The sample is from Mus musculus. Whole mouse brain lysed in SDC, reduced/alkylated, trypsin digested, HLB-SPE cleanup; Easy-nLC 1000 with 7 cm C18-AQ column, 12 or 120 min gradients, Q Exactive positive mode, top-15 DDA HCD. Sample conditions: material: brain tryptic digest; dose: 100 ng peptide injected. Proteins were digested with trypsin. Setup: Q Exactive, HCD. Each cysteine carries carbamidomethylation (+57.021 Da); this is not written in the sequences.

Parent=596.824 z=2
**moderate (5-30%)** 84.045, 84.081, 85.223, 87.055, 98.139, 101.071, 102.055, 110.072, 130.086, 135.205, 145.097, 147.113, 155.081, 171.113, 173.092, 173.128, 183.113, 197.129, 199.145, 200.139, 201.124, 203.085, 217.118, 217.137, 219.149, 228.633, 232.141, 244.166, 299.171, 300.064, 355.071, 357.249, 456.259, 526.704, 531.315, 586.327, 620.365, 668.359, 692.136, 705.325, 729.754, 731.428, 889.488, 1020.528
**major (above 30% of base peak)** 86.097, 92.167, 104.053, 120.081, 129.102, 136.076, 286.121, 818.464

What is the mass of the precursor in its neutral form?
From (m/z − 1.00728) × 2 we get 1191.633 Da.

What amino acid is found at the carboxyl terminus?
Lysine, symbol K.

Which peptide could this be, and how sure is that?
ATMASSLSSPLK (secure)

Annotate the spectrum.
y1 147.113 | y3 357.249 | y5 531.315 | y7 731.428 | y8 818.464 | y9 889.488 | y10 1020.528 | b2 173.092 | y1-H2O 129.102 | y1-NH3 130.086 | b2-H2O 155.081 | b3-H2O 286.121 | a2 145.097 | internal SL-CO 173.128 | internal SL-H2O 183.113 | internal SL 201.124 | internal MA 203.085 | K-NH3 immonium 84.081 | L/I immonium 86.097 | M immonium 104.053

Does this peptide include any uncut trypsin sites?
Missed cleavages: none.

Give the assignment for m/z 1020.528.
The annotation at m/z 1020.528 is y10, which stands for the last 10 residues (MASSLSSPLK), charge 1+.

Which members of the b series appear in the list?
b2.